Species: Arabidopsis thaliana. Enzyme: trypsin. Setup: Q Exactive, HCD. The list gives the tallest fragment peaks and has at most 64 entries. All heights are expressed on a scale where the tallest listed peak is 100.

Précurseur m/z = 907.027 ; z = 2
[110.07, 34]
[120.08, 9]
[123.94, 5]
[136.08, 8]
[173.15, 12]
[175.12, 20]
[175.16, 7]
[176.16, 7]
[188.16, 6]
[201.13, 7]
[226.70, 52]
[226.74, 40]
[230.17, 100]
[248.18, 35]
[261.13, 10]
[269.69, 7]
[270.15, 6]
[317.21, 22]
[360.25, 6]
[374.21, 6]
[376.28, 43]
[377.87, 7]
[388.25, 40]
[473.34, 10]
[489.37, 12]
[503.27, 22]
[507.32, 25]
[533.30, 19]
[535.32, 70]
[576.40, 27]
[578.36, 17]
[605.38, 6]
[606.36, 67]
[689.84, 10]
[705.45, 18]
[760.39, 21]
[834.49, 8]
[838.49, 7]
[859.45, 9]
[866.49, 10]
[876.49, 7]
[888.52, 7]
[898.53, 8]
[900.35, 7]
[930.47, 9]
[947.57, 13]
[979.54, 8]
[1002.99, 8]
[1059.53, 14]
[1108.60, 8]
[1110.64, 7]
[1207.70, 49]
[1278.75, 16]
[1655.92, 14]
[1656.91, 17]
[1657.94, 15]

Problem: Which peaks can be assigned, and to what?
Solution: y1 376.28; y2 489.37; y3 576.40; y4 705.45; y5 834.49; y6 947.57; y7 1110.64; y8 1207.70; y9 1278.75; b1 317.21; b2 388.25; b3 535.32; b4 606.36; b6 866.49; b8 1108.60; a2 360.25; a3 507.32; a4 578.36; a6 838.49; precursor-NH3 2+ 898.53; int SL 201.13; int PY 261.13; int PYL 374.21; imm F 120.08; imm Y 136.08; cleaved tag 230.17

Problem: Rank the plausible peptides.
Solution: [TMT6plex]-SAFAPYLEESLK[TMT6plex]
Assignment confidence: firm, 99%